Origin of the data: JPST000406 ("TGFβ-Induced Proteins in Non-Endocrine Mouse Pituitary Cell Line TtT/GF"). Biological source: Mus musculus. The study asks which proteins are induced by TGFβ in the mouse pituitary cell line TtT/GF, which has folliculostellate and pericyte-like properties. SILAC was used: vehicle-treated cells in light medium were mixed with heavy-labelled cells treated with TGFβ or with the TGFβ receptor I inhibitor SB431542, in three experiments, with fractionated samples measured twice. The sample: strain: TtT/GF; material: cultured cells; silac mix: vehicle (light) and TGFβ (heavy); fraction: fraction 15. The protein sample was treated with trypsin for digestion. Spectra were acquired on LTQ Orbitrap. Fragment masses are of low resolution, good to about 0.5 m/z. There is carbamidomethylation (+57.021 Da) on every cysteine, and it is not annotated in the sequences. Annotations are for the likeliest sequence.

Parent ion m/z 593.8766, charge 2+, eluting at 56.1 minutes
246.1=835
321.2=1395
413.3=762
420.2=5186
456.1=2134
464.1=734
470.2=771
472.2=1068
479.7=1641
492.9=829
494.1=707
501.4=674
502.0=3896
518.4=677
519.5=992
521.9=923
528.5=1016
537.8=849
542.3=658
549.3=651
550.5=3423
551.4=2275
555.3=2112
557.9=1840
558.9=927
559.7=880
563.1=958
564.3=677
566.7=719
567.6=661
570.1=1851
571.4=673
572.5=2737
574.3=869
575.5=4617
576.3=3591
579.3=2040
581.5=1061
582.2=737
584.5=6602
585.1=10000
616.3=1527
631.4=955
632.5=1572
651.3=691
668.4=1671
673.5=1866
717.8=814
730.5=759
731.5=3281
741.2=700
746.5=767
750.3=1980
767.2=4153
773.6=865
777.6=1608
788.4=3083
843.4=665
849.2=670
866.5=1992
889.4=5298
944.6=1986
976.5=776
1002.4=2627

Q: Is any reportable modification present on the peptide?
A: Yes. Modification(s): a heavy SILAC label on K11.

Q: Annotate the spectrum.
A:
321.2 → y3
420.2 → y4
456.1 → b4
501.4 → y5-H2O
519.5 → y5
555.3 → b5
585.1 → precursor-H2O^2
632.5 → y6
651.3 → b6-NH3
668.4 → b6
731.5 → y7
750.3 → b7-NH3
866.5 → b8
944.6 → y9

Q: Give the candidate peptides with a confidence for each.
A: IENVVLVVPAK[+6.0201] - 0.99

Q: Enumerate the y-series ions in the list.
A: y3, y4, y5, y6, y7 and y9.

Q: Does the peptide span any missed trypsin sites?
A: The peptide contains none.

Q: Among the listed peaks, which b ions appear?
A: b4, b5, b6 and b8.